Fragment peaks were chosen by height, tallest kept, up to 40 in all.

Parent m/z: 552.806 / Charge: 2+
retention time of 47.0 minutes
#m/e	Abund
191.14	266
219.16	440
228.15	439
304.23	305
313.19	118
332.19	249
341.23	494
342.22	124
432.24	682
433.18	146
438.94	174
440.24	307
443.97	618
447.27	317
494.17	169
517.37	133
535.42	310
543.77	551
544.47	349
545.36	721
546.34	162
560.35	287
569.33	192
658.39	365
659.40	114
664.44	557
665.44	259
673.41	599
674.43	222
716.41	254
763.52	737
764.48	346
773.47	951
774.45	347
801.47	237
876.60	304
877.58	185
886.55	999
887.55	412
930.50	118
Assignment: AFLDLLQER (confidence 99%)
Modifications: none; Theoretical neutral mass: 1103.5975 Da; Matched intensity: 63%; Observed mass: 1103.597 Da; Order not shown by the fragments: none
Interpreted peaks: {"a2+": 191.14, "b2+": 219.16, "y2+ or a3+": 304.23, "b3+": 332.19, "y3+": 432.24, "y3+ isotope": 433.18, "y7++": 443.97, "b4+": 447.27, "y8++": 517.37, "prec-H2O++": 543.77, "y4+": 545.36, "y4+ isotope": 546.34, "b5+": 560.35, "y5+": 658.39, "y5+ isotope": 659.40, "b6+": 673.41, "b6+ isotope": 674.43, "y6+": 773.47, "y6+ isotope": 774.45, "b7+": 801.47, "y7+": 886.55, "y7+ isotope": 887.55, "b8+": 930.50}

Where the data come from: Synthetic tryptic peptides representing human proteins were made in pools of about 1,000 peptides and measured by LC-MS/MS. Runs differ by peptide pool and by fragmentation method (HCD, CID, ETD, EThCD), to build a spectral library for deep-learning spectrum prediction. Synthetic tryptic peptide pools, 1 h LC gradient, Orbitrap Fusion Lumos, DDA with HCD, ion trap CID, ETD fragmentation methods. Sample details: run type: standard; material: synthetic tryptic peptide pool. Fragmented using CID. The fragment scans are low resolution (about ±0.5 m/z). Origin: chemical peptide synthesis.